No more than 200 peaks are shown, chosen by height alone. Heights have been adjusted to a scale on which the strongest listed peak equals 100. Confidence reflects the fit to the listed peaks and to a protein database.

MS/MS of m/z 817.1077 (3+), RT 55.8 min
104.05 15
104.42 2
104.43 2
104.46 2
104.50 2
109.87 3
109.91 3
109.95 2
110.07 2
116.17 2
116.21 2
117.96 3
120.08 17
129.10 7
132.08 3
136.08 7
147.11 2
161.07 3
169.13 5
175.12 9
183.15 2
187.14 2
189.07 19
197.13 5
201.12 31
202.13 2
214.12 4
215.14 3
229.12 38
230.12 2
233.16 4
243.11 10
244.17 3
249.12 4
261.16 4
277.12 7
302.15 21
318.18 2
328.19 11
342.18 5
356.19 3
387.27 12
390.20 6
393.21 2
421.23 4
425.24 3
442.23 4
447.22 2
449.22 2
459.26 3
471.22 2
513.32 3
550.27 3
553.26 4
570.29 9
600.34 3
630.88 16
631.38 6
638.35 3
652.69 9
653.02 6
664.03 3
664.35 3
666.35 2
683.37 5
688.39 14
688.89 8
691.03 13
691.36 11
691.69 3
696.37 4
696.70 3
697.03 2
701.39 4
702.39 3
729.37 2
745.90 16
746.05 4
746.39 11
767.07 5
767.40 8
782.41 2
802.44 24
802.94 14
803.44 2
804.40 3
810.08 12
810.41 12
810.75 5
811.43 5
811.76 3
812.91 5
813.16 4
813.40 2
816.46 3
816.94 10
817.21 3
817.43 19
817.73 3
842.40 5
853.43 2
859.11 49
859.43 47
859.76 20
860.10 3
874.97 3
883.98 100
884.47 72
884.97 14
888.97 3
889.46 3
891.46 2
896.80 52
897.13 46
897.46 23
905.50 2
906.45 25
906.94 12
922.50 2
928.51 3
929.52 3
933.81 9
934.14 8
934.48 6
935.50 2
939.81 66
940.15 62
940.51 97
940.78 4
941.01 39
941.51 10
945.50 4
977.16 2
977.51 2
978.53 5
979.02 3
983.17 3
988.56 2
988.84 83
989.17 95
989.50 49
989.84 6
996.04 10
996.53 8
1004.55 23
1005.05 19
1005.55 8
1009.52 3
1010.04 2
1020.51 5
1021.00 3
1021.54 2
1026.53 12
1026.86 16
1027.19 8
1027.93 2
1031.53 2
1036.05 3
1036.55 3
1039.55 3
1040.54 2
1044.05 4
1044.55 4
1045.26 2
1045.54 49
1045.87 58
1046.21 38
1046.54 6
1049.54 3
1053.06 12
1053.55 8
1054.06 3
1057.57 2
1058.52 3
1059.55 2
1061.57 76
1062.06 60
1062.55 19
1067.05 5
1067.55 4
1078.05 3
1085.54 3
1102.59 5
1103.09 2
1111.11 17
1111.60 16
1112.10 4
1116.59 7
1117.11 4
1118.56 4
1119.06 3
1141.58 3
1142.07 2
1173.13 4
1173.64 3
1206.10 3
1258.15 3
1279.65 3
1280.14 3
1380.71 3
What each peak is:
  175.12 y1+
  387.27 y3+
  630.88 y11++
  688.39 y12++
  745.90 y13++
  802.44 y14++
  883.98 y15++
  1004.55 y17++
  1061.57 y18++
  1111.11 y19++
  229.12 b2+
  328.19 b3+
  442.23 b4+
  570.29 b5+
  683.37 b6+
  459.26 y8-NH3++
  874.97 y15-H2O++
  996.04 y17-NH3++
  1053.06 y18-NH3++
  1102.59 y19-NH3++
  553.26 b5-NH3+
  666.35 b6-NH3+
  201.12 a2+
  811.43 precursor-NH3+++
  214.12 VN internal
  243.11 NQ internal
  342.18 VNQ internal
  356.19 NQI internal
  136.08 immonium Y
  202.13 a2+ iso1
  230.12 b2+ iso1
  631.38 y11++ iso1
  688.89 y12++ iso1
  802.94 y14++ iso1
  803.44 y14++ iso2
  811.76 precursor-NH3+++ iso1
  884.47 y15++ iso1
  884.97 y15++ iso2
  1005.05 y17++ iso1
  1005.55 y17++ iso2
  1103.09 y19-NH3++ iso1
  1111.60 y19++ iso1
  1112.10 y19++ iso2
Peptide: DLVNQIYIDDAVRGYIVDLVR, probability 0.99
PTMs: none
Formula: C110H177N29O34
Theoretical neutral mass: 2448.3013 Da
Share of listed intensity explained: 29%
Cleavages seen: 11 of 20
Source protein: ATPase associated with various cellular activities AAA_3 (Amuc_1781, B2UMP3)
Protein positions: 219-239
Taxon: Akkermansia muciniphila
Observed mass: 2448.301 Da

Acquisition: Material from Akkermansia muciniphila ATCC BAA-835 was analysed. The sample: strain: MucT (ATCC BAA-835); material: cells; medium: basal medium; treatment: vehicle control; time: 21 h. Proteins were cut into peptides with trypsin. Which instrument and fragmentation? Orbitrap Exploris 480 and HCD.